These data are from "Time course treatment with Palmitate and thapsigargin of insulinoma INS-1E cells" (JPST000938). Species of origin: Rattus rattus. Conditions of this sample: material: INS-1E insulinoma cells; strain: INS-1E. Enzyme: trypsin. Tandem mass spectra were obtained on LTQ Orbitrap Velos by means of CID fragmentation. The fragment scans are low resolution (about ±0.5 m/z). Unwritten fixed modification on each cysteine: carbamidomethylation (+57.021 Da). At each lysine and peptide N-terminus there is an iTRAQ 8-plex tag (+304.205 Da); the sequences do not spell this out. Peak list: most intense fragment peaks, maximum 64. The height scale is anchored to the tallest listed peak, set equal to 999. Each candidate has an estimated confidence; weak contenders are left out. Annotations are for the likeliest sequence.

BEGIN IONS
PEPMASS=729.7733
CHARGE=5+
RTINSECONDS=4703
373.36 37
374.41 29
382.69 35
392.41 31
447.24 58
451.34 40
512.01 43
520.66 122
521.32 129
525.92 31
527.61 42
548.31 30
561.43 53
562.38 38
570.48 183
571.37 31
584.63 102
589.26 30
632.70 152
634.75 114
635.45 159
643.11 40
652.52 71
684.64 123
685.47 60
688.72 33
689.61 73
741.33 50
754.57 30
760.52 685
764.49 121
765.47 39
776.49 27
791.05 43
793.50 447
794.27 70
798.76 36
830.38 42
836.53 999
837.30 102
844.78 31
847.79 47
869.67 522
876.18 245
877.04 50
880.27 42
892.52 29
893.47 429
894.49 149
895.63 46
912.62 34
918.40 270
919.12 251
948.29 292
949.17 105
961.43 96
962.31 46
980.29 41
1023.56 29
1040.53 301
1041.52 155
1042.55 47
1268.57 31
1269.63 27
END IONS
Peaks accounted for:
392.41 → b1
521.32 → b2
570.48 → b7^2+
632.70 → y16^3+
635.45 → b3
684.64 → b9^2+
760.52 → y20^3+
764.49 → b4
765.47 → b4 isotope
791.05 → b11^2+
793.50 → y21^3+
836.53 → y22^3+
876.18 → b13^2+
893.47 → b5
894.49 → b5 isotope
918.40 → y24^3+
948.29 → y16^2+
961.43 → y25^3+
1023.56 → b6-17
1040.53 → b6
1041.52 → b6 isotope
1268.57 → b8
1269.63 → b8 isotope
Plausible peptides:
1) SENEEFVEVGRLGPSDYFGEIALLM(ox)NRPR: 0.99
Modified residues: oxidation on M25 | Calculated mass: 3643.8248 Da | Precursor mass error: +1.5 ppm